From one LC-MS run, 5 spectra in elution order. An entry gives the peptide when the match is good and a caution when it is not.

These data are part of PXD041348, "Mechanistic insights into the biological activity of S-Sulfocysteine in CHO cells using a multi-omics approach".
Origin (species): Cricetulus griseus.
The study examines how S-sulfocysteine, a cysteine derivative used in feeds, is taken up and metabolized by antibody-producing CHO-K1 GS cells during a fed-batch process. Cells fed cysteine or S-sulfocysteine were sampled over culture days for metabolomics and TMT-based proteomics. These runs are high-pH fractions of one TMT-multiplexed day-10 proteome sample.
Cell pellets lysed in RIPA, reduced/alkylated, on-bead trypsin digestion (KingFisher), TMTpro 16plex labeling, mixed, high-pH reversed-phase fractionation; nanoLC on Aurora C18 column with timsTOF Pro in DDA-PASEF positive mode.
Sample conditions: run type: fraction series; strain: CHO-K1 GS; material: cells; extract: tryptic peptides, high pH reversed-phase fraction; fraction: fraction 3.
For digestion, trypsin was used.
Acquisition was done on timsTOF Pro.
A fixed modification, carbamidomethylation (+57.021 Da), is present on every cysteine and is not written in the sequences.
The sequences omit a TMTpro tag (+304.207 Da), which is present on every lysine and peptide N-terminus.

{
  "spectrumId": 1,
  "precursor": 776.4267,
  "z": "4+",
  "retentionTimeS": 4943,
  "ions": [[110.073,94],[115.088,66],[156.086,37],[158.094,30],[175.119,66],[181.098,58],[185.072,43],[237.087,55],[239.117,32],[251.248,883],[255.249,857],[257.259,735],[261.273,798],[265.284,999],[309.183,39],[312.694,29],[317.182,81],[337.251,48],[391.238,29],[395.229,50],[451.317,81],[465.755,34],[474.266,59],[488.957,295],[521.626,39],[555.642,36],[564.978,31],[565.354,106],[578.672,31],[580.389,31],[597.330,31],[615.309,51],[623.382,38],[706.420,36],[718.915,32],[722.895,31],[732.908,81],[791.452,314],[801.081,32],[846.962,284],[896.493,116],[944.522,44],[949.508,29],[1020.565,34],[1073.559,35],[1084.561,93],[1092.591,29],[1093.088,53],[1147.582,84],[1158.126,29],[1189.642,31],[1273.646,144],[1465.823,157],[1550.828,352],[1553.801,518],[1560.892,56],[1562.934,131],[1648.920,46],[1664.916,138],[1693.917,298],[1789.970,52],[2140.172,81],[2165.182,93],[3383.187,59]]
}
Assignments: y4 791.45, b12²⁺ 846.96, y2 565.35, imm. H 110.07, y1 451.32, b10²⁺ 732.91, b17²⁺ 13C 1093.09, b13 1789.97, y6 1020.57, b12³⁺ 564.98, b13³⁺ 597.33, b3-H2O²⁺ 312.69, b17²⁺ 1092.59
Candidate sequences:
- VHTVVDRPQQPMPPPVTQPENK, 90%
Monoisotopic mass: 3101.6941 Da; Backbone bonds with an ion: 8 of 21; Residues the ladder does not order: V1-Q10, P11-M12, P14-V16, P19-E20

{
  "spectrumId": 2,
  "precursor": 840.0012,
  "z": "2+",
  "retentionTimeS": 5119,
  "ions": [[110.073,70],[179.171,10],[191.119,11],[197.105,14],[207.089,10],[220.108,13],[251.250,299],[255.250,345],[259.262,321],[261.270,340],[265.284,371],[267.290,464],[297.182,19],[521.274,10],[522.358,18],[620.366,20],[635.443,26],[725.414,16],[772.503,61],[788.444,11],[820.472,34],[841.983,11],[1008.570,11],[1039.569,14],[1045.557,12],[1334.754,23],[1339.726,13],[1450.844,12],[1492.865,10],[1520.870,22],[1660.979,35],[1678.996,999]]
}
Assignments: prec 1679.00, imm. H 110.07, y4 772.50, b5 820.47, y3 635.44, y2 522.36
Candidate sequences:
- TVDLSSHLAK, 90%
Monoisotopic mass: 1677.9911 Da; Backbone bonds with an ion: 4 of 9; Protein's organism: Cricetulus griseus; Residues the ladder does not order: T1-S5, A9-K10

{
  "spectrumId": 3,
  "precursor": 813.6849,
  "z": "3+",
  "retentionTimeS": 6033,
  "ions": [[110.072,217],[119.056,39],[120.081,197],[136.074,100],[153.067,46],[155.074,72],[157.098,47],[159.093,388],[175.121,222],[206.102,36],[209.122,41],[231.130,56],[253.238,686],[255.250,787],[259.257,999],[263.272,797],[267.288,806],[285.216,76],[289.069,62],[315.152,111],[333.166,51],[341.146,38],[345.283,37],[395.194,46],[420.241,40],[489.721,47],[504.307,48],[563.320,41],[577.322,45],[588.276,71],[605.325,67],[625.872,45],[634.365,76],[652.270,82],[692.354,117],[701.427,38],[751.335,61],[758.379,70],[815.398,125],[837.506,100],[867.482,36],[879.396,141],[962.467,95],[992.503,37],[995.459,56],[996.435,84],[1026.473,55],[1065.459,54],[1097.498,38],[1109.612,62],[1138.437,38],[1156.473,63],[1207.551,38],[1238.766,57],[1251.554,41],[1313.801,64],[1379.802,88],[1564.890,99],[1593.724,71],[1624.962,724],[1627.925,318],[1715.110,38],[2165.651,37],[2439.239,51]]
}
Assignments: imm. W 159.09, y1 175.12, imm. F 120.08, y9 879.40, y9-CH4SO 815.40, b4 692.35, y10-CH4SO 962.47, b7 996.44, y6 652.27, y6-CH4SO 588.28, y8-CH4SO 758.38, b3 605.33, b8 1156.47, y7 751.34, y10 1026.47, a3 577.32, b1 420.24, b8-H2O 1138.44, y11 1097.50
Candidate sequences:
- DQGSCGSCWAFGAVGAM(ox)SDR, 99%
Monoisotopic mass: 2438.0374 Da; Backbone bonds with an ion: 11 of 19; Protein's organism: Cricetulus griseus; Residues the ladder does not order: Q2-G3, C5-S7, G12-A13, G15-D19

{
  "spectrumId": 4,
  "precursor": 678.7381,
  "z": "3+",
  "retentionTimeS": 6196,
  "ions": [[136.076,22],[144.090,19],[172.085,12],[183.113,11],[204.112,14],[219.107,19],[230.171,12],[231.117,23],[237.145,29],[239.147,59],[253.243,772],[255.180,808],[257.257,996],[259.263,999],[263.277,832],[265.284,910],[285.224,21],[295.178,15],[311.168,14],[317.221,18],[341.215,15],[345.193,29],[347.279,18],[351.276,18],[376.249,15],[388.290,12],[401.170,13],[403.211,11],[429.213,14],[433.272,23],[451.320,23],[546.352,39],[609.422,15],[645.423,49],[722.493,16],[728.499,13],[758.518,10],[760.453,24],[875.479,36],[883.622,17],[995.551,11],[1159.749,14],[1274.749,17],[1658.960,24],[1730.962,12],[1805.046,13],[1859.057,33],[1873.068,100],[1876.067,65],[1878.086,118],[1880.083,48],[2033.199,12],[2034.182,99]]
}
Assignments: b4 645.42, b3 546.35, b6 875.48, b5 760.45, y9 1658.96, b2 433.27, y1 451.32, y2 883.62, y5 1274.75, b1 376.25
Candidate sequences:
- AGLVDDFEKK, 90%
Monoisotopic mass: 2033.1979 Da; Backbone bonds with an ion: 8 of 9; Protein's organism: Cricetulus griseus; Residues the ladder does not order: F7-E8

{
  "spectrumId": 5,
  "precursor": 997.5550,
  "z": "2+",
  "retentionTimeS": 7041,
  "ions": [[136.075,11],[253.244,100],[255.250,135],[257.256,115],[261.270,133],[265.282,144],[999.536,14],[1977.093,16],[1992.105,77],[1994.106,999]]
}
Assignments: prec 1994.11, imm. Y 136.08
Candidate sequences:
- YSNLEVEYLQK, 60%